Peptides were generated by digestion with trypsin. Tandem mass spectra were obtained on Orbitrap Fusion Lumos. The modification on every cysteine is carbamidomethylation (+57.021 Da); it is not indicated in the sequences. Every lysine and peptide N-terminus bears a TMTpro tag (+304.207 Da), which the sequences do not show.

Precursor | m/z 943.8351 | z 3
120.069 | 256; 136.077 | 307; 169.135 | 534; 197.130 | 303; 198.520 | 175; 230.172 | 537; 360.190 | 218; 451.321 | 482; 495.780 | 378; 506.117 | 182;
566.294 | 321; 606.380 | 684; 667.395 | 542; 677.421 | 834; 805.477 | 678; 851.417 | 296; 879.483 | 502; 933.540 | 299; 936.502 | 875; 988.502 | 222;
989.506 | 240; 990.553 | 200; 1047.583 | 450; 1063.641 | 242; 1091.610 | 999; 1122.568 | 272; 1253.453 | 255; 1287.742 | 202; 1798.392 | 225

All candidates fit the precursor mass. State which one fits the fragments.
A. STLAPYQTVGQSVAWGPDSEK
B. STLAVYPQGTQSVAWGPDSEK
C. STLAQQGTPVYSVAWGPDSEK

Option C. Count the b and y ions that match: 7 for A, 7 for B and 12 for C.

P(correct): 99%
Fragment assignments: 1091.610 = b(8), 936.502 = y(6), 677.421 = b(4), 606.380 = b(3), 805.477 = b(5), 667.395 = y(3), 169.135 = internal-PV-CO, 879.483 = y(5), 451.321 = y(1), 136.077 = immonium Y, 197.130 = internal-PV, 933.540 = b(6), 1122.568 = y(7), 1287.742 = b(10), 990.553 = b(7)